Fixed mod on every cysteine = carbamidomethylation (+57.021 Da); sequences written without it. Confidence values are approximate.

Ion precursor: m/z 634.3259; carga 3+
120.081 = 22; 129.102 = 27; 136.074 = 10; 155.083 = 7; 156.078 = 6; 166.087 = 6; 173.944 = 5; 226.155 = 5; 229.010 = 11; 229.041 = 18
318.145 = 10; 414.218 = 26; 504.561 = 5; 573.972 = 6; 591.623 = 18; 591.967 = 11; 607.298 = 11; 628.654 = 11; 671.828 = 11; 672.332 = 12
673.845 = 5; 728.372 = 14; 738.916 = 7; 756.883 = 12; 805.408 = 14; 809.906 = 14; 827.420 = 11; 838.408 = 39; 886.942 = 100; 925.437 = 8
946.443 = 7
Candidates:
1) KPGYLEATVDWFRRY - 0.99
PTMs: none | Formula: C90H129N23O23 | Calculated monoisotopic mass: 1899.9632 Da | Matched intensity: 66% | Measured neutral mass: 1899.956 Da
Matched peaks: 827.420 y5, 414.218 y5++, 607.298 y9++, 671.828 y10++, 728.372 y11++, 809.906 y12++, 838.408 y13++, 886.942 y14++, 226.155 b2, 925.437 y6-NH3, 628.654 precursor-NH3+++, 155.083 internal-PG, 318.145 internal-PGY, 120.081 immonium F, 136.074 immonium Y, 672.332 y10++ isotope

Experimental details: This one is from Homo sapiens. Sample details: material: frontal cortex; clinical group: Alzheimer's disease. Peptides were generated by digestion with Lys-N. Run on Orbitrap Eclipse, fragmented with HCD.